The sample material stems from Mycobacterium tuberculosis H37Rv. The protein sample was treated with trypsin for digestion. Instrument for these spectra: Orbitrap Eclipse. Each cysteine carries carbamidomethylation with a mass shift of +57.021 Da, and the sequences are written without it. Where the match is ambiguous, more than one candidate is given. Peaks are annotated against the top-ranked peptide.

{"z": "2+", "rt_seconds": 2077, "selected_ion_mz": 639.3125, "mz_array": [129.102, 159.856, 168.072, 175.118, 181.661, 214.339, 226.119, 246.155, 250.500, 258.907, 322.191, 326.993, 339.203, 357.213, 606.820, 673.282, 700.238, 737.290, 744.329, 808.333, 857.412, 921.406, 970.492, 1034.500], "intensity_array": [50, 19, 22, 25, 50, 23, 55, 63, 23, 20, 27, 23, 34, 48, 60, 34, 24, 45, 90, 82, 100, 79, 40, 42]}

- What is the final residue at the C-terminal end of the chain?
  Arginine (R)

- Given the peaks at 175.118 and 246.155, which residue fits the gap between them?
  The gap comes to 71.037. The residue that fits is alanine (A), residue mass 71.037.

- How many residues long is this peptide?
  The peptide is 11 residues long.

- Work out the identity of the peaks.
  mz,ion
175.118,y1
226.119,b2-H2O
246.155,y2
339.203,b3-H2O
357.213,b3
737.290,y6
744.329,y7-CH4SO
808.333,y7
857.412,y8-CH4SO
921.406,y8
970.492,y9-CH4SO
1034.500,y9

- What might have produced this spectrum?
  1) DKLLANM(ox)DDAR: 0.99

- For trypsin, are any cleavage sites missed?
  1, namely after K2.

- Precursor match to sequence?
  Using the theoretical m/z of 639.3114, one obtains an error of +1.8 ppm.